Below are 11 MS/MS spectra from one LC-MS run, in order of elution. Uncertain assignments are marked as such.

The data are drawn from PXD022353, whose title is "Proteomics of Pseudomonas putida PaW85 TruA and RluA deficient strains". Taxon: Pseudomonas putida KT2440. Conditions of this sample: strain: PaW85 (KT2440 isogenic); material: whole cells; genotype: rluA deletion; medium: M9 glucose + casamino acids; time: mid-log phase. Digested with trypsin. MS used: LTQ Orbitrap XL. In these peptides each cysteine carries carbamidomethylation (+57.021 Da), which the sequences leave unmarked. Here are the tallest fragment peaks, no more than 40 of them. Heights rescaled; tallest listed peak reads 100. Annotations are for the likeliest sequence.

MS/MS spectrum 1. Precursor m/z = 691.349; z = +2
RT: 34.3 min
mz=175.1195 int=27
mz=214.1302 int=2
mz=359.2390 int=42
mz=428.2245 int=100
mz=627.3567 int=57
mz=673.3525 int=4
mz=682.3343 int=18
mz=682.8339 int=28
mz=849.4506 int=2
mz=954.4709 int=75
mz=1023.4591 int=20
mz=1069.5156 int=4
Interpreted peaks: 175.1195 = y1 | 214.1302 = b2 | 359.2390 = y3 | 428.2245 = b4 | 682.3343 = parent-H2O++ | 682.8339 = parent-NH3++ | 954.4709 = y9 | 1023.4591 = b10 | 1069.5156 = y10
Putative IDs:
#1 GRVN(+0.98)GQHSADAIR | 0.90

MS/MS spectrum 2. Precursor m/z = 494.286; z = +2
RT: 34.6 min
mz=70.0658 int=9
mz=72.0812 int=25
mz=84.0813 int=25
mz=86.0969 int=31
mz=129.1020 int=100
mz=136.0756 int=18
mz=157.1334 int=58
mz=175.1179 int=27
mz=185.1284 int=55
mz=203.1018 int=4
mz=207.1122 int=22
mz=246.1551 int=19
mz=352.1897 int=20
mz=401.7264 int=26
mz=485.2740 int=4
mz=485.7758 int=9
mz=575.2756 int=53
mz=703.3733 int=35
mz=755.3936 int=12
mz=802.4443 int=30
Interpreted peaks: 72.0812 = immonium V | 84.0813 = immonium K-NH3 | 86.0969 = immonium L/I | 157.1334 = a2 | 175.1179 = y1 | 185.1284 = b2 | 246.1551 = y2 | 352.1897 = y6++ | 401.7264 = y7++ | 485.2740 = parent-NH3++ | 485.7758 = parent-NH3++ M+1 | 575.2756 = y5 | 703.3733 = y6 | 802.4443 = y7
Putative IDs:
#1 AIVKAEEAR isolated at M+1 | 0.99

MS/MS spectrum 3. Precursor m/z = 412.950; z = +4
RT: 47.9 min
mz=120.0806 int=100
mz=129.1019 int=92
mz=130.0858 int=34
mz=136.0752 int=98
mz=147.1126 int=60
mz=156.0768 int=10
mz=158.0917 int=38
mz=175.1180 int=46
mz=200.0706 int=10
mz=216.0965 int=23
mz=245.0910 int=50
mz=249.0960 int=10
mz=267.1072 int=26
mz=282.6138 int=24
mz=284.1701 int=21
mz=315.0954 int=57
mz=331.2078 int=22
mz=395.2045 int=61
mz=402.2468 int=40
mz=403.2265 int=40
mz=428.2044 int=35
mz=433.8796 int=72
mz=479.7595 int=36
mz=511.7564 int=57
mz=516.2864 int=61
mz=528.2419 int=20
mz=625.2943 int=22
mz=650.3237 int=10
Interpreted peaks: 120.0806 = immonium F | 136.0752 = immonium Y | 158.0917 = a2 | 175.1180 = y1 | 331.2078 = y3 | 402.2468 = y4 | 433.8796 = y11+++ | 516.2864 = y5
Putative IDs:
#1 NAYFNRDNHNAGVR isolated at M+1 | 0.90

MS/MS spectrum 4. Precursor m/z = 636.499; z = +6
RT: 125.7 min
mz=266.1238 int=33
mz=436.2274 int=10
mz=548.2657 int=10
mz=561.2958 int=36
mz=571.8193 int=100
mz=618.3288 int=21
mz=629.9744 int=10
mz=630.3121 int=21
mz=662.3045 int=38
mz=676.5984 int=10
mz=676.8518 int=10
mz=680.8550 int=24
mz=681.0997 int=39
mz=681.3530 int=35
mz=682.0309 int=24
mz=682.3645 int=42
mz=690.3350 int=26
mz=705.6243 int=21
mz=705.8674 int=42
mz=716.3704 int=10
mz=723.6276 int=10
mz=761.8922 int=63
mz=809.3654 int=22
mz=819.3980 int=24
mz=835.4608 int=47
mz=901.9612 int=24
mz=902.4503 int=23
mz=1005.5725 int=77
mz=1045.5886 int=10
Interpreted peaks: 266.1238 = y5-NH3++ | 548.2657 = y5 | 662.3045 = y6 | 716.3704 = b14++ | 809.3654 = y7
Putative IDs:
#1 RHTKPNPMAGVQGGIVEKEAPLHASNVAIFNGETNK isolated at M+2 | 0.50
#2 RHTKPNPMAGVQGGIVEKEAPLHASN(+0.98)VAIFNGETNK isolated at M+1 | 0.05

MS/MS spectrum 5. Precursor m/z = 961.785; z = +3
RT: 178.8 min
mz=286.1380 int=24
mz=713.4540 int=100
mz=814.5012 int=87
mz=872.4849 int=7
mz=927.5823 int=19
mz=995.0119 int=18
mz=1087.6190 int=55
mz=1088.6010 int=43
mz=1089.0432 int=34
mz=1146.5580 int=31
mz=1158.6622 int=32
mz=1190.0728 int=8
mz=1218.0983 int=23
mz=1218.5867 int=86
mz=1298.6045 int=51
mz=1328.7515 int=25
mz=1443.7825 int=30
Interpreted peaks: 286.1380 = b3 | 995.0119 = y19++ | 1089.0432 = y21++ | 1146.5580 = y22++ | 1190.0728 = y23++ | 1218.5867 = y24++ | 1298.6045 = y25++
Putative IDs:
#1 EGVCGSDGMNM(+15.99)NGKNGLACITPLSGVVK isolated at M+2 | 0.55

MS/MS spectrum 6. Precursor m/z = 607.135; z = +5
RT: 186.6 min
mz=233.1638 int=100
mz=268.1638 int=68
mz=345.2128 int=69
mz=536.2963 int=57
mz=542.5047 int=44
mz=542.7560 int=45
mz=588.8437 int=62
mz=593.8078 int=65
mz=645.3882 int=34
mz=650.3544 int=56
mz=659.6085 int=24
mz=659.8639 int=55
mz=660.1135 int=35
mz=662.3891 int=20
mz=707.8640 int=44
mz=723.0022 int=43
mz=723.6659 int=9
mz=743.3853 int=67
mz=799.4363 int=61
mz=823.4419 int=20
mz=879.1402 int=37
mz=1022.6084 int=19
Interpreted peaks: 268.1638 = internal PAV | 536.2963 = y10++ | 593.8078 = y11++ | 650.3544 = y12++ | 662.3891 = y6 | 707.8640 = y13++ | 743.3853 = y14++ | 799.4363 = y7 | 879.1402 = y24+++
Putative IDs:
#1 GAPAVPANFLRPIIQADLDSGKHSSIVTR isolated at M+1 | 0.85

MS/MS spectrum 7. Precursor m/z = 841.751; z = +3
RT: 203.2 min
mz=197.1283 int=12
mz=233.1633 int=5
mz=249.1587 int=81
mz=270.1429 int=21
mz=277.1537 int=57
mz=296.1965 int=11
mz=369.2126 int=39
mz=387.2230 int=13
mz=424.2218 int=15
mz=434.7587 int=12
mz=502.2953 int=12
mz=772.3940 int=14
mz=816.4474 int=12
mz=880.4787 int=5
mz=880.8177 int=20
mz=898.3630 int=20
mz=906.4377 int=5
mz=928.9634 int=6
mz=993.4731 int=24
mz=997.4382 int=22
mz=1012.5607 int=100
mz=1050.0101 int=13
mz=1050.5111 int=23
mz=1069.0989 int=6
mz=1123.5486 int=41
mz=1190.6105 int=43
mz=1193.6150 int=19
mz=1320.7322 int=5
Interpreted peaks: 249.1587 = a2 | 277.1537 = b2 | 424.2218 = b3 | 502.2953 = y5 | 993.4731 = y18++ | 1050.0101 = y19++ | 1050.5111 = y19++ M+1 | 1123.5486 = y20++ | 1193.6150 = y11
Putative IDs:
#1 LYFLEDGSEFKTFNTLDGQGIK isolated at M+1 | 0.90

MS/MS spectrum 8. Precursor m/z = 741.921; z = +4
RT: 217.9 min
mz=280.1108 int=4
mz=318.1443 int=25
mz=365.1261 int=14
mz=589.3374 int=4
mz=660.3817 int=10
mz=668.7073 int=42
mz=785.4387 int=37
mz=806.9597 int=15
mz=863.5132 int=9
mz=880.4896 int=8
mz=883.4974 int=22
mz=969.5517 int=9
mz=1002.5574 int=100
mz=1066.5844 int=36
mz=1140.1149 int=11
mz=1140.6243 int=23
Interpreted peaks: 589.3374 = y16+++ | 660.3817 = y5 | 785.4387 = b7 | 883.4974 = y16++ | 969.5517 = b9
Putative IDs:
#1 VKTDVLELAIDPVGGDIVQLNLPKYPR isolated at M+2 | 0.60

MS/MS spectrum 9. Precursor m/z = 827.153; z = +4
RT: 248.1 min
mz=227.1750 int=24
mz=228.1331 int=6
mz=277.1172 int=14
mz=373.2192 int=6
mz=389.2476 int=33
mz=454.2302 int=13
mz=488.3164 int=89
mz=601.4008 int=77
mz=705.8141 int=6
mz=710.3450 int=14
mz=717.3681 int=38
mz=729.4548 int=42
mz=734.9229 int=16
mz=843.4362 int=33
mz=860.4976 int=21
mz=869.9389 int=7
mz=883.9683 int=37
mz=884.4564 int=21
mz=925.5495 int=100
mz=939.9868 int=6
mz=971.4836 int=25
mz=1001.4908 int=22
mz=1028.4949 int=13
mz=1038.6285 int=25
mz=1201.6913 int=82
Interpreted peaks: 389.2476 = y3 | 488.3164 = y4 | 601.4008 = y5 | 729.4548 = y6 | 860.4976 = y7
Putative IDs:
#1 SLFEGVDELEVGMQFHASAPDGQMQIVTIR isolated at M+1 | 0.55

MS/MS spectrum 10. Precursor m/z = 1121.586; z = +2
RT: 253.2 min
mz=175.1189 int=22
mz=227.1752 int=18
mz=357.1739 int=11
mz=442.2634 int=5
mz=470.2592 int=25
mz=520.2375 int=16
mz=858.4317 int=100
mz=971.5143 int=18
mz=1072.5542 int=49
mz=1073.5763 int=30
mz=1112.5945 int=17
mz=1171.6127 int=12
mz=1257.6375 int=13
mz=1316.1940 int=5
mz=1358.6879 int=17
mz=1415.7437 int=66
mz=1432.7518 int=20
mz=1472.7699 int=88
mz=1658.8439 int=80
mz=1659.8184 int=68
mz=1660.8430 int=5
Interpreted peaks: 175.1189 = y1 | 227.1752 = internal LL | 357.1739 = b4 | 442.2634 = a5 | 470.2592 = b5 | 520.2375 = y4 | 858.4317 = y8 | 971.5143 = y9 | 1072.5542 = y10 | 1112.5945 = parent-NH3++ | 1171.6127 = y11 | 1415.7437 = y13 | 1472.7699 = y14 | 1658.8439 = y16
Putative IDs:
#1 GLADLLGEGPFVTLPLGASEER isolated at M+1 | 0.99

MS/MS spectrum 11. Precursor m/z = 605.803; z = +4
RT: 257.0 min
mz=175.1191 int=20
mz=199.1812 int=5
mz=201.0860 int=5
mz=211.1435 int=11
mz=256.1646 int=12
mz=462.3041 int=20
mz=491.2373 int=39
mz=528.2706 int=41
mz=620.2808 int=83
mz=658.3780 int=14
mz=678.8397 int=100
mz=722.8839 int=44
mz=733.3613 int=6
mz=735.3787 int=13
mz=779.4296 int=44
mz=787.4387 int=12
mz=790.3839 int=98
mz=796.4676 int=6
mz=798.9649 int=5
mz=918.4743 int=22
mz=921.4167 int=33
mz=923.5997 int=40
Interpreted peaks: 175.1191 = y1 | 201.0860 = internal AE | 211.1435 = internal PI | 491.2373 = y4 | 620.2808 = y5 | 733.3613 = y6 | 779.4296 = b7-NH3 | 790.3839 = y7 | 921.4167 = y8
Putative IDs:
#1 QKPITDLLEMAEQMGIENMAR isolated at M+2 | 0.90